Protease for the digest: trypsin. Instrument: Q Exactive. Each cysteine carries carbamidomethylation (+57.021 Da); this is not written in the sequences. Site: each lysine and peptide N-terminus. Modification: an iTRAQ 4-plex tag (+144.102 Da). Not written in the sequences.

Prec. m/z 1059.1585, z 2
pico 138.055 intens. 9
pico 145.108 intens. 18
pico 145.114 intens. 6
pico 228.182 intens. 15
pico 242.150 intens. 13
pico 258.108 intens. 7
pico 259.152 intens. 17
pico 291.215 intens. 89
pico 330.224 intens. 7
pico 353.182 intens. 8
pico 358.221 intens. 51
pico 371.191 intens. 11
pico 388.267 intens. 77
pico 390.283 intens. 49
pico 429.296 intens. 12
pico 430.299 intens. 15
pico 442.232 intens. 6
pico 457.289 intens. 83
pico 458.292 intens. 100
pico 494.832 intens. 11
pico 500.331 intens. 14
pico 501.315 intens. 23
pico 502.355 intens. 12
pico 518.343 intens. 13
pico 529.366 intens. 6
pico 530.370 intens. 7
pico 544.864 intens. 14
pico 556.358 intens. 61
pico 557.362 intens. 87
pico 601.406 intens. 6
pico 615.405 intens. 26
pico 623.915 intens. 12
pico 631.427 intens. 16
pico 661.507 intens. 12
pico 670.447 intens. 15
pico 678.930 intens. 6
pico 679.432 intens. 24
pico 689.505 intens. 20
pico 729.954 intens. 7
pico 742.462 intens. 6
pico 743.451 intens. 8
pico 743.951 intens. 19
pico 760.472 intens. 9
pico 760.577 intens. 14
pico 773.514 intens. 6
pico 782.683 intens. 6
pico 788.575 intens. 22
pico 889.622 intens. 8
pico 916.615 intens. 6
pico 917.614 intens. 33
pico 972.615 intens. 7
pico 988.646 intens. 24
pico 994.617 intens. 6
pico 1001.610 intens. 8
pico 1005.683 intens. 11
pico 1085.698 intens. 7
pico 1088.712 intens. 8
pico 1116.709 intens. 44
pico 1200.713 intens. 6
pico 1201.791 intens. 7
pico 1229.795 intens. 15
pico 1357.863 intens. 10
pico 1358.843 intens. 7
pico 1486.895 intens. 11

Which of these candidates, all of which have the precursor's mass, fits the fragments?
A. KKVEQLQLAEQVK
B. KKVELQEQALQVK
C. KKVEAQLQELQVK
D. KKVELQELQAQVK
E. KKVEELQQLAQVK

C
Matched b and y fragment ions: 7 for A, 10 for B, 19 for C, 7 for D and 7 for E.

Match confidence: 99%
Fragment annotation:
  145.11 tag ion
  291.22 y(1)
  353.18 int(LQE-18)
  371.19 int(LQE)
  390.28 y(2)
  442.23 int(EAQL)
  500.33 y(3)-18
  501.32 y(7)(2+)
  518.34 y(3)
  615.41 b(7)(2+)
  631.43 y(4)
  661.51 a(2)
  679.43 b(8)(2+)
  689.51 b(2)
  742.46 y(5)-18
  743.45 y(5)-17
  743.95 b(9)(2+)
  760.47 y(5)
  760.58 a(3)
  788.58 b(3)
  889.62 a(4)
  917.61 b(4)
  988.65 b(5)
  1001.61 y(7)
  1088.71 a(6)
  1116.71 b(6)
  1200.71 y(9)
  1229.80 b(7)
  1357.86 b(8)
  1486.90 b(9)